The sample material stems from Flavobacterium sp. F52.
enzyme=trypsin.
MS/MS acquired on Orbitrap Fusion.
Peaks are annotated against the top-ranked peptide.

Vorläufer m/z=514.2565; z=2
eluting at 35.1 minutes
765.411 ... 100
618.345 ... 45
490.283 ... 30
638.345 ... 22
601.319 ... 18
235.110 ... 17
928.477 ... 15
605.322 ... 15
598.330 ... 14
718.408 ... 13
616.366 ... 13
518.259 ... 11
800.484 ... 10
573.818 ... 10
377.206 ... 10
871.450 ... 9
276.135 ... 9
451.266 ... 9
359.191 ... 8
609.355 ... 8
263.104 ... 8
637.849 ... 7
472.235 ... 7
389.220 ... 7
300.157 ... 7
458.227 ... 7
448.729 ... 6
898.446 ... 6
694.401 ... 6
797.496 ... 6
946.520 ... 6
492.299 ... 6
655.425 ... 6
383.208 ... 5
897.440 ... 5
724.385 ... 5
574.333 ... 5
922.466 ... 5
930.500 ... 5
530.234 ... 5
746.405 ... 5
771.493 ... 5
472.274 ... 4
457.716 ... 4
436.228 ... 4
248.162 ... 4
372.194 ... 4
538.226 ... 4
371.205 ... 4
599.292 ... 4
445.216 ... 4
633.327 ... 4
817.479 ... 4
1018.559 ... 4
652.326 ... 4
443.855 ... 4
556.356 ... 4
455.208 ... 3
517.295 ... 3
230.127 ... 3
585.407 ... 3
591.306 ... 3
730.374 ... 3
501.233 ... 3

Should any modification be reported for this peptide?
No, none to report.

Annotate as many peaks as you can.
248.162: y2, 377.206: y3, 490.283: y4, 618.345: y5, 765.411: y6, 383.208: y6++, 263.104: b2, 538.226: b4, 359.191: y3-H2O, 472.274: y4-H2O, 601.319: y5-NH3, 235.110: a2, 276.135: int(FQ), 389.220: int(FQL), 518.259: int(FQLE)

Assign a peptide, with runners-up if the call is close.
1) DFFQLETK | confident

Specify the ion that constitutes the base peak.
m/z 765.411 is y6: the last 6 residues (FQLETK), charge 1+.

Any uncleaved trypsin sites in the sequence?
No missed cleavages.